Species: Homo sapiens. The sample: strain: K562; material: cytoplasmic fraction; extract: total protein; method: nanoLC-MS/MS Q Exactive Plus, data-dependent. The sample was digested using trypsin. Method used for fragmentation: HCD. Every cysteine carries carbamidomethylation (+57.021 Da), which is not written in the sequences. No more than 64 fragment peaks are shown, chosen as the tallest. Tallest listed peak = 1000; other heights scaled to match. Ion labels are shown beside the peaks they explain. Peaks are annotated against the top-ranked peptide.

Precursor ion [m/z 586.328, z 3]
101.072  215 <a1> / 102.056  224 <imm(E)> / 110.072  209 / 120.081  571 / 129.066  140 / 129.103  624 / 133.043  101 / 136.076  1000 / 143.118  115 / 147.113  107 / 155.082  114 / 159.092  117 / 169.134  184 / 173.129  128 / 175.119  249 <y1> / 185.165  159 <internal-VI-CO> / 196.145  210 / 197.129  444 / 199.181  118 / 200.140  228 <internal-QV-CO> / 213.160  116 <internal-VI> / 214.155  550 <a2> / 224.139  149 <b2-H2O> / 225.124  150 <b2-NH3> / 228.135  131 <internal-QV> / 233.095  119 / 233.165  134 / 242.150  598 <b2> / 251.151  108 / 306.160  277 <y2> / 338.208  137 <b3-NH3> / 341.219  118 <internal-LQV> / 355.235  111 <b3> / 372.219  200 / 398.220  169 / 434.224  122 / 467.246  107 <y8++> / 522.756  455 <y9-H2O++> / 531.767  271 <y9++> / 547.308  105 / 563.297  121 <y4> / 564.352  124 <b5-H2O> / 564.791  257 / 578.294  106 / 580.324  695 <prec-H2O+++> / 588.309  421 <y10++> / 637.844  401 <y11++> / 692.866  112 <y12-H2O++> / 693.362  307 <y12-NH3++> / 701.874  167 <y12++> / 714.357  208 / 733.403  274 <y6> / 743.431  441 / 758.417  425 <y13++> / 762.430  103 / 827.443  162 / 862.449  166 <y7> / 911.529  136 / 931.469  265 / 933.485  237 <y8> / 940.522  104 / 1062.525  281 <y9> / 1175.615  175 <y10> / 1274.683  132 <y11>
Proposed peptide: QILQVIEAEGLKEMR
Confidence in the match: secure
Modifications: none | Molecular formula: C76H133N21O24S | Monoisotopic mass: 1755.9553 Da | Observed mass: 1755.962 Da | Order not shown by the fragments: Q1-I2, G10-L11, K12-E13